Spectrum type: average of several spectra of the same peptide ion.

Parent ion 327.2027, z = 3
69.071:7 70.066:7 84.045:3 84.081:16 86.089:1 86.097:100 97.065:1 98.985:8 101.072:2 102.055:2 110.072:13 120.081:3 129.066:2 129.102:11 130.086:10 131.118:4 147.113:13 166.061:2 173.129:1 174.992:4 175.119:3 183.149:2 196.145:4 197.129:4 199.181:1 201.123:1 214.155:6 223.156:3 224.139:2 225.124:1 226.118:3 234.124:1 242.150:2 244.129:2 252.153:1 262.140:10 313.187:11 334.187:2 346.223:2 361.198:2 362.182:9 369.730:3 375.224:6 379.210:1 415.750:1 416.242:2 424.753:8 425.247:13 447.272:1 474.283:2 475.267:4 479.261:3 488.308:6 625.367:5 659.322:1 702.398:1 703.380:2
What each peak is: 147.113 y_1 +K | 262.140 y_2 +D | 375.224 y_3 +L | 488.308 y_4 +L | 625.367 y_5 +H | 313.187 y_5^2 | 369.730 y_6^2 +I | 242.150 b_2 +IQ | 129.102 y_1-H2O | 130.086 y_1-NH3 | 244.129 y_2-H2O | 424.753 y_7-H2O^2 | 425.247 y_7-NH3^2 | 224.139 b_2-H2O | 225.124 b_2-NH3 | 474.283 b_4-H2O | 475.267 b_4-NH3 | 214.155 a_2 | 379.210 internal QIH | 479.261 internal HLLD | 84.045 Q-NH3 immonium | 84.081 K-NH3 immonium | 86.097 L/I immonium | 101.072 Q immonium | 110.072 H immonium
Leading candidate: IQIHLLDK
Certainty: 0.99
Modifications: none
Calculated mass: 978.5862 Da
Matched intensity: 74%
Cleavages seen: 6 of 7
From protein: Melibiose permease (melB, P02921)
Taxon: Escherichia coli

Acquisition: The sample material stems from Escherichia coli. Which fragmentation method? HCD.